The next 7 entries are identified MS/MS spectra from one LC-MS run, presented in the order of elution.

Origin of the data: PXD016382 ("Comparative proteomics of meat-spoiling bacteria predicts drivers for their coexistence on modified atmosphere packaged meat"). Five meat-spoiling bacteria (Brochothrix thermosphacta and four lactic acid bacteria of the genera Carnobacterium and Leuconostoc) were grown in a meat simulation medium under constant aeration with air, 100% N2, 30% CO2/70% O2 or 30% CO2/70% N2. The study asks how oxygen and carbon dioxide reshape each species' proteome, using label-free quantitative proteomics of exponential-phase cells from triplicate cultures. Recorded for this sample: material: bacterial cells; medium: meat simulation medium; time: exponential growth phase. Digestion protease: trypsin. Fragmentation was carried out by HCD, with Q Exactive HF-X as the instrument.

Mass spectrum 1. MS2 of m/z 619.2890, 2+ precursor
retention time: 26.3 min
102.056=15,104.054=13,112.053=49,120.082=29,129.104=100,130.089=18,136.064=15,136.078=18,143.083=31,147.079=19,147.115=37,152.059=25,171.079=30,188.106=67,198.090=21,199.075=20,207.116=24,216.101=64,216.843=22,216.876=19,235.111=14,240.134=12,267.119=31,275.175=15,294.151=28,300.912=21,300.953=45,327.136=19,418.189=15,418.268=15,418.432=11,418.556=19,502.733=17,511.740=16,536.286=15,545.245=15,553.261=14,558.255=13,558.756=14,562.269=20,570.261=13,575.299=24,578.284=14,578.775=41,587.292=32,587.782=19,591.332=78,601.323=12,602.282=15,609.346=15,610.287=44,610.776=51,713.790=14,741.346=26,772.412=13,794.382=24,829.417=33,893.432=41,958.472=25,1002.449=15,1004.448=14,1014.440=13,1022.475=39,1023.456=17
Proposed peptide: NTEGYHELM[+15.9949]K
ID confidence: 99%
Modified residues: oxidation on M9 | Error: +15.3 ppm | Order taken from the database: G4-H6, E7-L8
Fragment assignments:
102.056  E immonium
104.054  M immonium
129.104  y1-H2O
130.089  y1-NH3
136.078  Y immonium
147.115  y1
188.106  a2
198.090  b2-H2O
199.075  b2-NH3
216.101  b2
294.151  y2
327.136  b3-H2O
502.733  y8-H2O 2+
511.740  y8 2+
536.286  y4
553.261  y9-H2O 2+
562.269  y9 2+
587.292  parent-CH4SO 2+
609.346  y5-CH4SO
610.287  parent-H2O 2+
610.776  parent-NH3 2+
772.412  y6-CH4SO
893.432  y7
958.472  y8-CH4SO
1022.475  y8

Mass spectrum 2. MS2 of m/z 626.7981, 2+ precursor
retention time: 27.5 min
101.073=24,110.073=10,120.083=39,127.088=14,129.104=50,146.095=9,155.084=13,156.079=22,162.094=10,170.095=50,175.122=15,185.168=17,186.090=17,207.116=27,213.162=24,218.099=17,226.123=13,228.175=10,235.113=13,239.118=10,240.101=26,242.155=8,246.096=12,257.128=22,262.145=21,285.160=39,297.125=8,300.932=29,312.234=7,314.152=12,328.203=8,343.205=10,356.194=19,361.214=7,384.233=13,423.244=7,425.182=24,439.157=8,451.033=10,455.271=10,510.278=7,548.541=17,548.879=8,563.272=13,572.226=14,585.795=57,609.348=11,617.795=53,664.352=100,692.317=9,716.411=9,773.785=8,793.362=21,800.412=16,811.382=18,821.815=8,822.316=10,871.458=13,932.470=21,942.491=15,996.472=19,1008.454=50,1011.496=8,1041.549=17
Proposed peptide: QQGQM[+15.9949]PGSTFR
ID confidence: 90%
Modified residues: oxidation on M5 | Error: +12.0 ppm | Order taken from the database: P6-G7, T9-F10
Fragment assignments:
101.073  a1
120.083  F immonium
175.122  y1
239.118  b2-H2O
240.101  b2-NH3
257.128  b2
297.125  b3-NH3
314.152  b3
423.244  y3
425.182  b4-NH3
510.278  y4
572.226  b5-NH3
617.795  parent-H2O 2+
664.352  y6
811.382  y7
932.470  y9-CH4SO
996.472  y9

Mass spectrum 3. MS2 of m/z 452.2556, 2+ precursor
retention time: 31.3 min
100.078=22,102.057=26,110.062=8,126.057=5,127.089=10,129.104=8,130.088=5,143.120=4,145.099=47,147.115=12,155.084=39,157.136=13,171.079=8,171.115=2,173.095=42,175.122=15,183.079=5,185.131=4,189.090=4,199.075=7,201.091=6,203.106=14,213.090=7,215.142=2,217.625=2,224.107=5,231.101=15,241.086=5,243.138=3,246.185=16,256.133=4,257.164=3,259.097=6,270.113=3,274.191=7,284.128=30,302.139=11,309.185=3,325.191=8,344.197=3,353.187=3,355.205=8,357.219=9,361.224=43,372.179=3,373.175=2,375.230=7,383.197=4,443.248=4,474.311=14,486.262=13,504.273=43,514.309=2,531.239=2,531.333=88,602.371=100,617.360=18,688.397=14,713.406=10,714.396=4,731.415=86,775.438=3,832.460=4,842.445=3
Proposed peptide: ATEAGLSVR
ID confidence: 99%
Modified residues: none | Error: +16.0 ppm | Order taken from the database: none
Fragment assignments:
102.057  E immonium
143.120  internal-GL-CO
145.099  a2
155.084  b2-H2O
171.115  internal-GL
173.095  b2
175.122  y1
183.079  internal-EA-H2O
201.091  internal-EA
203.106  internal-TE-CO
213.090  internal-TE-H2O
231.101  internal-TE
257.164  y2-NH3
274.191  y2
284.128  b3-H2O
302.139  b3
344.197  y3-NH3
357.219  internal-GLSV
361.224  y3
373.175  b4
443.248  parent-H2O 2+
474.311  y4
514.309  y5-NH3
531.333  y5
602.371  y6
713.406  y7-H2O
731.415  y7
832.460  y8
Likely interfering peptide: ESAIEEVK [z=2] - y1 147.115, y2 246.185, y3 375.230, y4 504.273, y5 617.360, y6 688.397

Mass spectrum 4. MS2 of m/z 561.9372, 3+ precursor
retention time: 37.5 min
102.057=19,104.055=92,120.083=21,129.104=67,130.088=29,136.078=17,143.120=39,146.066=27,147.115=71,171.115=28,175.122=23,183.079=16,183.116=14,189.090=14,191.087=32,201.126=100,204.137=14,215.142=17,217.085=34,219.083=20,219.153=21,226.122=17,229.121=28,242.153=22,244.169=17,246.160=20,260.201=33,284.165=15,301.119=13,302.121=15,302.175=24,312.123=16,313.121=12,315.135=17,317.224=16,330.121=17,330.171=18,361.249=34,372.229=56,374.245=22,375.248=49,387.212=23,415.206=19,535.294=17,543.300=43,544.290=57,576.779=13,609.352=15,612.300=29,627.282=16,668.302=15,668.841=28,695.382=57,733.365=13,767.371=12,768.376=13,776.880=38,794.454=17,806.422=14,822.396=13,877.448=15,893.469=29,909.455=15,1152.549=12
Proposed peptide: MSELADQMDKYPQK
ID confidence: 99%
Modified residues: none | Error: +15.1 ppm | Order taken from the database: D6-Q7, M8-K10, P12-Q13
Fragment assignments:
102.057  E immonium
104.055  M immonium
129.104  y1-H2O
130.088  y1-NH3
136.078  Y immonium
147.115  y1
191.087  a2
219.083  b2
315.135  internal-ADQ
330.121  b3-H2O
330.171  internal-SEL
372.229  y3
535.294  y4
576.779  y9 2+
612.300  y10 2+
668.841  y11 2+
733.365  y12 2+
776.880  y13 2+
909.455  y7
1152.549  y9

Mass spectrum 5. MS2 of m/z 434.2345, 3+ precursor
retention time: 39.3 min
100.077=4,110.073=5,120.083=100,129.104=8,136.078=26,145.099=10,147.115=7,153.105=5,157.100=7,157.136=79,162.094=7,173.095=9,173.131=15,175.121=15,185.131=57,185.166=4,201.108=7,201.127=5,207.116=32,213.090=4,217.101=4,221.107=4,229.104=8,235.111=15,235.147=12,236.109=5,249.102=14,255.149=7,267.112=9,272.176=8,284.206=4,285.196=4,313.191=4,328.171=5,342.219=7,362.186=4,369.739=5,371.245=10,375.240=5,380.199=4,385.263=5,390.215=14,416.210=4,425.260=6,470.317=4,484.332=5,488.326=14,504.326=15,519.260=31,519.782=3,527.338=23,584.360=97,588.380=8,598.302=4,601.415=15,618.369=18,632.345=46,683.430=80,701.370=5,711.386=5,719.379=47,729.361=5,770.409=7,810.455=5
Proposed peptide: VYPMVIAQDHK
ID confidence: 90%
Modified residues: none | Error: +13.1 ppm | Order taken from the database: V1-Y2, P3-M4, A7-H10
Fragment assignments:
110.073  H immonium
129.104  y1-H2O
136.078  Y immonium
147.115  y1
235.147  a2
519.782  y9 2+
598.302  y5
711.386  y6
810.455  y7

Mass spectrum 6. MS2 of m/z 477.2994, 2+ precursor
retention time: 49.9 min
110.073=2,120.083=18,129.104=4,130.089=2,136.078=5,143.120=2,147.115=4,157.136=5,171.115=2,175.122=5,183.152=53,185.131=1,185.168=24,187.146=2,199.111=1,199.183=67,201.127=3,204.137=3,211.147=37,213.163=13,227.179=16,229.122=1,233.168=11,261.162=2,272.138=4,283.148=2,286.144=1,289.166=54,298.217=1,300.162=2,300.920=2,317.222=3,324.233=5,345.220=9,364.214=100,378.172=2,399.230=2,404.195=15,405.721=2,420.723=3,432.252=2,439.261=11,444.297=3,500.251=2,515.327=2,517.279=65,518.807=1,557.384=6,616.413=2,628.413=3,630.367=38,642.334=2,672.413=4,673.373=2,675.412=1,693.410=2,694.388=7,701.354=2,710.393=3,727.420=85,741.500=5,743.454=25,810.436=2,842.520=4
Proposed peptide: LIPLIDNR
ID confidence: 99%
Modified residues: none | Error: +14.3 ppm | Order taken from the database: none
Fragment assignments:
175.122  y1
183.152  internal-IP-CO
199.183  a2
201.127  internal-ID-CO
211.147  internal-IP
227.179  b2
229.122  internal-ID
272.138  y2-NH3
289.166  y2
324.233  b3
364.214  y6 2+
404.195  y3
439.261  internal-PLID
500.251  y4-NH3
517.279  y4
630.367  y5
710.393  y6-NH3
727.420  y6

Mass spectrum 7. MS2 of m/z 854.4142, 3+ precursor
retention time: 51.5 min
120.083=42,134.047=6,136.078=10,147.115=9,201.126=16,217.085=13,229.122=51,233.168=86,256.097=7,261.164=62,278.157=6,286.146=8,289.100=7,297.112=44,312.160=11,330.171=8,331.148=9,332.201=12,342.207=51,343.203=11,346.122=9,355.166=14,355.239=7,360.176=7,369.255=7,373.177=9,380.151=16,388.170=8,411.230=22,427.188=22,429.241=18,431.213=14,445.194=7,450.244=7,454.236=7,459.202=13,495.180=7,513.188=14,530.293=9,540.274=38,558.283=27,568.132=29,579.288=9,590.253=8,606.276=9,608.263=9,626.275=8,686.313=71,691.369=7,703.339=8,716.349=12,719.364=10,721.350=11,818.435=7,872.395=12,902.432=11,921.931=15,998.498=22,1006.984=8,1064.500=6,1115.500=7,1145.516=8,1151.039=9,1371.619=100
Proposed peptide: LFAGC[+57.0215]GIVADSVPENEWHETAMK
ID confidence: 99%
Modified residues: carbamidomethylation on C5 | Error: +18.8 ppm | Order taken from the database: L1-F2, G4-C5, A9-V12, P13-E14, N15-E16, T20-A21
Fragment assignments:
120.083  F immonium
147.115  y1
233.168  a2
261.164  b2
278.157  y2
286.146  internal-VAD
289.100  internal-AGC[+57.0215]
331.148  internal-C[+57.0215]GI
332.201  b3
346.122  internal-AGC[+57.0215]G
373.177  internal-VADS
388.170  internal-GC[+57.0215]GI
450.244  y4
579.288  y5
606.276  b6
686.313  y11 2+
691.369  a7
716.349  y6
719.364  b7
818.435  b8
872.395  y15 2+
902.432  y7
921.931  y16 2+
1006.984  y18 2+
1145.516  y9
1151.039  y21 2+
1371.619  y11